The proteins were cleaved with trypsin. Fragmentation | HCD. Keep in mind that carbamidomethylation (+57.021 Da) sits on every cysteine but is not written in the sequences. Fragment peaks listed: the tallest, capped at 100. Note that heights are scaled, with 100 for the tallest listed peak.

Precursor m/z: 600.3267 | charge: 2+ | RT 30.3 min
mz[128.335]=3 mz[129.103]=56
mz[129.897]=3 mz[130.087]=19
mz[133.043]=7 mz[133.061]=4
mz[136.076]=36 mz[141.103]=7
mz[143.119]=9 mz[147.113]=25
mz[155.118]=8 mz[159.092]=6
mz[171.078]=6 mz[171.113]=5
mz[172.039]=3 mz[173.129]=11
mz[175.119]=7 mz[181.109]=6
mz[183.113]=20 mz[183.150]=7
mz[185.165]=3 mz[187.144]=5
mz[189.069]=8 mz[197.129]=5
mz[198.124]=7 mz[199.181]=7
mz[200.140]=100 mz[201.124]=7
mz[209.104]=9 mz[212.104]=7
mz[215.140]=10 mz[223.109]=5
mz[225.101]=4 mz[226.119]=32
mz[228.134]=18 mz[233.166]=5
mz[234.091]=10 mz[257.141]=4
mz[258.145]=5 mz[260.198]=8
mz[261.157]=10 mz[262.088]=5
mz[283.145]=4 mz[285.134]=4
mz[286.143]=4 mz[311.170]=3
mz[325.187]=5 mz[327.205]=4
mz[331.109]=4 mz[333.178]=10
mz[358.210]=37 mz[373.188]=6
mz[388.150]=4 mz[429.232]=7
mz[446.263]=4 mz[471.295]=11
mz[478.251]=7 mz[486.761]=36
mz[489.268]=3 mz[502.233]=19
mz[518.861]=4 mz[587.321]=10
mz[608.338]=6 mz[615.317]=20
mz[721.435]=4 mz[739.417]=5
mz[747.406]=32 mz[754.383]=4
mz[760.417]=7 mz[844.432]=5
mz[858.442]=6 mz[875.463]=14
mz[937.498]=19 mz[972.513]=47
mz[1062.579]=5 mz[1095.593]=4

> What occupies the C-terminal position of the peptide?
That is lysine (K).

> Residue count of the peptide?
10 residues.

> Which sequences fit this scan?
NLPQFELPNK - near certain, 99%

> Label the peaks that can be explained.
mz,ion
129.103,y1-H2O
130.087,y1-NH3
147.113,y1
198.124,int. PQ-CO
200.140,a2
212.104,int. PN
226.119,int. PQ
228.134,b2
261.157,y2
325.187,b3
358.210,y3
373.188,int. PQF
429.232,y7-H2O^2+
471.295,y4
478.251,y8-NH3^2+
486.761,y8^2+
502.233,int. PQFE
615.317,int. PQFEL
747.406,y6
858.442,y7-NH3
875.463,y7
972.513,y8

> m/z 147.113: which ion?
The ion y1 accounts for m/z 147.113: the last residue (K), charge 1+.

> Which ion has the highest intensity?
m/z 200.140 is identified as a2, representing the first 2 residues (NL), charge 1+, minus CO.

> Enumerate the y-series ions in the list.
y1, y2, y3, y4, y6, y7 and y8.